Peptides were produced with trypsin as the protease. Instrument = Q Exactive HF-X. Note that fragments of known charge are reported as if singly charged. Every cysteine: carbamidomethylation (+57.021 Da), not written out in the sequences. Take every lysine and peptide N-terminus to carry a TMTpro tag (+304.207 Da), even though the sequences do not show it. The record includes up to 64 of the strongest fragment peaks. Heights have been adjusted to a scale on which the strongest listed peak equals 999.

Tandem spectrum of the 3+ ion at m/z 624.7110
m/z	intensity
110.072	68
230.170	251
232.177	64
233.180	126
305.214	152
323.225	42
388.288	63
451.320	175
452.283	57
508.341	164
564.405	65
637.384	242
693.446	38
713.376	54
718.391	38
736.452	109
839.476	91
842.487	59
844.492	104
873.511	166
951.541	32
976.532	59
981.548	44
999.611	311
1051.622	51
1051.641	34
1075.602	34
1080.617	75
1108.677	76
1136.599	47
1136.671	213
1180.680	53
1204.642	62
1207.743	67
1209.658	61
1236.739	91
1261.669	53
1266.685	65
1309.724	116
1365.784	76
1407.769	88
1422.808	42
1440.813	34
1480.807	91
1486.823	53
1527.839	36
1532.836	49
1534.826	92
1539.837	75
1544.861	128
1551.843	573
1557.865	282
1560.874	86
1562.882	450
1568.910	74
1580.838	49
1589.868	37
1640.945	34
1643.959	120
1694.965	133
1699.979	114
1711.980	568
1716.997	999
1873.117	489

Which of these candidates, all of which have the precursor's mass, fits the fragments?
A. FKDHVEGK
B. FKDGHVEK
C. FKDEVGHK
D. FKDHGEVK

It's A: FKDHVEGK.

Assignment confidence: 0.99
Fragment annotation: y1 (451.320), y2 (508.341), y3 (637.384), y4 (736.452), y5 (873.511), b1 (452.283), b3 (999.611), b4 (1136.671), a4 (1108.677), imm. H (110.072), intact tag (305.214)